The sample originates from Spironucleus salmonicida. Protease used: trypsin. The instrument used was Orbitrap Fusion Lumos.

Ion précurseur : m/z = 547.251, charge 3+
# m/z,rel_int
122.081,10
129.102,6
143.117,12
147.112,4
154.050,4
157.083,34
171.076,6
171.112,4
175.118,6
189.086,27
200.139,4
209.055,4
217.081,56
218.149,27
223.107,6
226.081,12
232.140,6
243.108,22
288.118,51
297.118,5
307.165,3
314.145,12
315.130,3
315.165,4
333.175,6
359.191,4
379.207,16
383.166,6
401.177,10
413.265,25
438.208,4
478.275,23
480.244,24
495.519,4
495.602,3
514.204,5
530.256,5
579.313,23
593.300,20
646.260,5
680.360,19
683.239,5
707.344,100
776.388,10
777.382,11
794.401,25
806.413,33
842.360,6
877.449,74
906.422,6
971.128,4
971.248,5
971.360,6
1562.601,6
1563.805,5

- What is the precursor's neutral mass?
  1638.731 Da, calculated as (m/z − 1.00728) × 3.

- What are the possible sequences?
  NQASMNAENTVFDAK
How sure: high

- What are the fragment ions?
  129.102 -> y1-18, 147.112 -> y1, 200.139 -> y2-18, 218.149 -> y2, 226.081 -> b2-17, 243.108 -> b2, 297.118 -> b3-17, 314.145 -> b3, 315.130 -> NAE internal, 315.165 -> y3-18, 333.175 -> y3, 383.166 -> b4-18, 401.177 -> b4, 480.244 -> y4, 514.204 -> b5-18, 579.313 -> y5, 646.260 -> b6, 680.360 -> y6, 776.388 -> y7-18, 777.382 -> y7-17, 794.401 -> y7, 906.422 -> y8-17